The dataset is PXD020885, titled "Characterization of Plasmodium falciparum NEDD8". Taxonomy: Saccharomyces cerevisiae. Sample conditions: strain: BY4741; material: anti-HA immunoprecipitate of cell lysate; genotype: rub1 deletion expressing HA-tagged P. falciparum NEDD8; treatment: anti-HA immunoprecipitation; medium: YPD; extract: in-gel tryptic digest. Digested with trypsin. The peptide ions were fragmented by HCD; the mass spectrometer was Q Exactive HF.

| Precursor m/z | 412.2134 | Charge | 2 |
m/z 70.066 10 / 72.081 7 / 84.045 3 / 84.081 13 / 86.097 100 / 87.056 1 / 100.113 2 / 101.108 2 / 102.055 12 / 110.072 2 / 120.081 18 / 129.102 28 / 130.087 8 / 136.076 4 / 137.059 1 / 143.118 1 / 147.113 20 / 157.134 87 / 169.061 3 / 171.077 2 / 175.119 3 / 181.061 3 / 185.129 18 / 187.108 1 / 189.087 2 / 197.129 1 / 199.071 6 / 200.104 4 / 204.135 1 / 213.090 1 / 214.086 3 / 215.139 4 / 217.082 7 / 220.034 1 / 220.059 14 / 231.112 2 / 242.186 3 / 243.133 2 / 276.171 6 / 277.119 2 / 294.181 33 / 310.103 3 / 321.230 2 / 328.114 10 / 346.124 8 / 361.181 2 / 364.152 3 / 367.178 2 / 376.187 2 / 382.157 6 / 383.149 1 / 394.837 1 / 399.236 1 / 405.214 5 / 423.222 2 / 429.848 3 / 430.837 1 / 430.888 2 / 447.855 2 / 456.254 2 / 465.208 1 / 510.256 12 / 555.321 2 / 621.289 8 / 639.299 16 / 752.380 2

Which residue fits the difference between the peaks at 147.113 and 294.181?
Observed difference: 147.068. Matching residue: phenylalanine (F). Residue mass: 147.068.

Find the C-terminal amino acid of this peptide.
Lysine, K.

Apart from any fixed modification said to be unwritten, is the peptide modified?
No, none to report.

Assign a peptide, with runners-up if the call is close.
ALESEFK (99%)

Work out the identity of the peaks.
[(147.113, "y1 +K"), (294.181, "y2 +F"), (423.222, "y3 +E"), (510.256, "y4 +S"), (639.299, "y5 +E"), (752.380, "y6 +L"), (185.129, "b2 +AL"), (129.102, "y1-H2O"), (130.087, "y1-NH3"), (276.171, "y2-H2O"), (405.214, "y3-H2O"), (621.289, "y5-H2O"), (157.134, "a2"), (189.087, "int ES-CO"), (199.071, "int ES-H2O"), (215.139, "int LE-CO"), (217.082, "int ES"), (243.133, "int LE"), (277.119, "int EF"), (328.114, "int ESE-H2O"), (346.124, "int ESE"), (364.152, "int SEF"), (84.045, "E-H2O immonium"), (84.081, "K-NH3 immonium"), (86.097, "L/I immonium"), (101.108, "K immonium"), (102.055, "E immonium"), (120.081, "F immonium")]

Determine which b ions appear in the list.
b2.

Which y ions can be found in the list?
y1, y2, y3, y4, y5 and y6.